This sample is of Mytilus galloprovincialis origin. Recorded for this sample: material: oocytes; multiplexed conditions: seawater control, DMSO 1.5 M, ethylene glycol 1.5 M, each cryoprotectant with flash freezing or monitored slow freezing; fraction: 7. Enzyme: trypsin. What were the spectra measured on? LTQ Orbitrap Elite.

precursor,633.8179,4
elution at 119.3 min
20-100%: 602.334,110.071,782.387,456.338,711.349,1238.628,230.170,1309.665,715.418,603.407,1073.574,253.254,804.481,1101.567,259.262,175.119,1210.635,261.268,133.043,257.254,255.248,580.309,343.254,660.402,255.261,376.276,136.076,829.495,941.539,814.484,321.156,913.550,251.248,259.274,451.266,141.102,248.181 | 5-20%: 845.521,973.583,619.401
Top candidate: [TMT6plex]-LIYAGGHC[Carbamidomethyl]HAPAC[Carbamidomethyl]IAMELYR - 99%
Mods: a TMT 6/10/11-plex tag on the N-terminus, carbamidomethylation on C8 and carbamidomethylation on C13; Elemental formula: C109[13C]4H175N30[15N]O29S3; Theoretical neutral mass: 2531.2439 Da; Mass error: -0.5 ppm; Cleavages seen: 13 of 19; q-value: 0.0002; Measured neutral mass: 2531.242 Da; Residues the ladder does not order: A4-G6, P11-I14, L18-Y19
Annotation: 110.071: imm. H | 782.387: y6 | 456.338: b2 | 711.349: y5 | 1238.628: b9 | 230.170: tag ion | 1309.665: b10 | 1073.574: a8 | 804.481: b6 | 1101.567: b8 | 175.119: y1 | 1210.635: a9 | 133.043: imm. C(cam) | 580.309: y4 | 343.254: b1 | 136.076: imm. Y | 941.539: b7 | 321.156: y2-NH3 | 913.550: a7 | 451.266: y3 | 619.401: b3